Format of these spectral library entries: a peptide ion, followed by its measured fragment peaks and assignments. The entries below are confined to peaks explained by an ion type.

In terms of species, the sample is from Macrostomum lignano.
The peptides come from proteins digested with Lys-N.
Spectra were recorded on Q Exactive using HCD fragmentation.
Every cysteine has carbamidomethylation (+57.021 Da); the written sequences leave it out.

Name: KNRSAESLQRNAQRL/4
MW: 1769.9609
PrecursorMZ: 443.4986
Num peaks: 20
101.072 8 imm. Q
102.056 12 imm. E
112.087 6 imm. R-NH3
235.130 4 b4-NH3^2
271.177 4 y2-NH3
335.169 6 b6-NH3^2
378.684 4 b7-NH3^2
434.741 7 b8-H2O^2
439.241 28 parent-NH3^4
439.492 26 parent-NH3^4+i
499.797 9 y8^2
510.282 8 y13^3
540.291 5 b5-NH3
543.315 29 y9^2
548.297 100 y14^3
598.830 5 y10-H2O^2
601.344 6 y5
607.835 11 y10^2
643.353 5 y11^2
686.867 8 y12^2
Confidence: confident, 99%

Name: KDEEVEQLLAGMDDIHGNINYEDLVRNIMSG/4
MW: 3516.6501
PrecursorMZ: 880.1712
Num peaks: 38
101.072 15 imm. Q
102.056 13 imm. E
104.053 37 imm. M
110.072 24 imm. H
129.066 9 int AG
136.076 49 imm. Y
145.061 8 y2-H2O
163.072 100 y2
191.086 9 int MS-CO
201.124 9 int EV-CO
219.080 11 int MS
228.134 8 int NI
229.119 8 int EV
240.098 7 int EQ-H2O
242.150 7 int QL
258.109 9 int EQ
294.112 16 y3
429.696 12 b7^2
486.238 16 b8^2
502.216 7 b4
573.290 6 a5
601.284 22 b5
677.342 19 y6
730.327 17 b6
776.411 17 y7
858.386 43 b7
889.490 9 y8
916.435 8 y16^2
971.469 50 b8
997.957 7 b18^2
1004.523 18 y9
1037.828 22 b27^3
1066.531 17 b9-H2O
1075.524 17 b28^3
1084.558 16 b9
1133.556 7 y10
1155.586 8 b10
1296.615 7 y11
Confidence: confident, 99%

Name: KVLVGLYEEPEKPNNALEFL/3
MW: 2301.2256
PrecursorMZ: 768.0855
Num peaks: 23
102.056 12 imm. E
120.081 100 imm. F
132.102 16 y1
136.076 14 imm. Y
212.104 4 int PN
215.139 2 int LE-CO
227.103 3 int EP
243.134 4 int LE
249.124 4 int EF-CO
277.119 3 int EF
279.171 26 y2
293.114 2 int YE
326.147 4 int PNN
341.255 3 b3
355.198 4 int PEK
397.183 5 int PNNA
440.324 5 b4
610.430 7 b6
773.494 3 b7
855.957 3 b15^2
891.479 2 b16^2
902.537 3 b8
1031.581 7 b9
Confidence: confident, 99%

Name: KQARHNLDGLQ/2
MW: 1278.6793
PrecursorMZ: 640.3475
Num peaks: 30
101.072 12 imm. Q
101.108 5 a1
110.072 23 imm. H
112.087 6 imm. R-NH3
130.050 46 y1-NH3
147.077 100 y1
240.135 7 b2-NH3
260.161 10 y2
368.205 6 b6^2
424.747 10 b7^2
473.256 6 b8-H2O^2
473.748 10 b8-NH3^2
482.260 27 b8^2
484.300 8 b4
502.257 15 b9-NH3^2
510.771 51 b9^2
558.306 5 b10-H2O^2
558.802 10 b10-NH3^2
567.313 43 b10^2
621.359 8 b5
631.347 44 parent-H2O^2
735.403 7 b6
820.495 5 a7
848.489 7 b7
963.513 19 b8
1020.533 14 b9
1023.536 12 y9
1105.624 17 a10
1133.616 16 b10
1151.597 6 y10
Confidence: confident, 99%

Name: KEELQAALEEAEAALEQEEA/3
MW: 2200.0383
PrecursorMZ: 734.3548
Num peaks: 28
101.072 19 imm. Q
102.056 87 imm. E
201.087 100 y2-H2O
219.098 14 y2
256.166 8 int AAL
272.124 16 int AEA
314.171 9 int ALE
330.130 27 y3-H2O
350.187 9 b6^2
369.141 22 int EQE-H2O
371.193 13 int ELQ
372.175 12 int EEL
385.209 9 int AALE
387.152 18 int EQE
458.190 11 y4-H2O
500.272 8 b4
506.770 9 b9^2
571.291 16 b10^2
606.810 8 b11^2
628.330 13 b5
671.330 15 b12^2
699.367 21 b6
706.854 8 b13^2
770.406 46 b7
883.490 33 b8
1012.533 21 b9
1141.580 15 b10
1212.620 8 b11
Confidence: confident, 99%